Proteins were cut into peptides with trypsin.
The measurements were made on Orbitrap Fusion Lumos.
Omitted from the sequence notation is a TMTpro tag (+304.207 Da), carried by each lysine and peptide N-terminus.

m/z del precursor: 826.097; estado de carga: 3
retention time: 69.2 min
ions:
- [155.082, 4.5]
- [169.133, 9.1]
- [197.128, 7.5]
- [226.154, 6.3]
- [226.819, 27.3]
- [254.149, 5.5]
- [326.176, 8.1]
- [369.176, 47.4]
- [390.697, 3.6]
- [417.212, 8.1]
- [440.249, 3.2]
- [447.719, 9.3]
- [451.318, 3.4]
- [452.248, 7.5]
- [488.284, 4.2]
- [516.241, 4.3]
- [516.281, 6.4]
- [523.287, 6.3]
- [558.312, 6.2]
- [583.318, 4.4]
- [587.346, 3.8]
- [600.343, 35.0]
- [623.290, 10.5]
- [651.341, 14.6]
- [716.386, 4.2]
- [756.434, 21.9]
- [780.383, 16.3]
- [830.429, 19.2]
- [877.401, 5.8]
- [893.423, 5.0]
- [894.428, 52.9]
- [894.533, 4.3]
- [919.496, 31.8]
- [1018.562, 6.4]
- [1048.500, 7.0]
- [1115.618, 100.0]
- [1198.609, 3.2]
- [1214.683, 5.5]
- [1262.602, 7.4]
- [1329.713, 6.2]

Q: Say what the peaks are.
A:
155.08 int. PG
169.13 int. VP-28
197.13 int. VP
254.15 int. PGV
369.18 int. PGVD
417.21 int. PVYG
452.25 b1
516.28 int. PVYGV
523.29 b2
558.31 y10^2+
583.32 y5-17
587.35 b3-64
600.34 y5
651.34 b3
716.39 b4-64
756.43 y7
780.38 b4
830.43 b5-64
877.40 b5-17
894.43 b5
919.50 y8
1018.56 y9
1048.50 b7
1115.62 y10
1214.68 y11
1262.60 b9
1329.71 y12

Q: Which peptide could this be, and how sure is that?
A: M[+15.9949]AQENPGVDVPVYGVPINTR, 99%

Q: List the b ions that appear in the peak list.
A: b1, b2, b3, b4, b5, b7 and b9.

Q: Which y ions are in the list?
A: y5, y7, y8, y9, y10, y11 and y12.

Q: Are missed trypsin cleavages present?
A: No missed cleavages.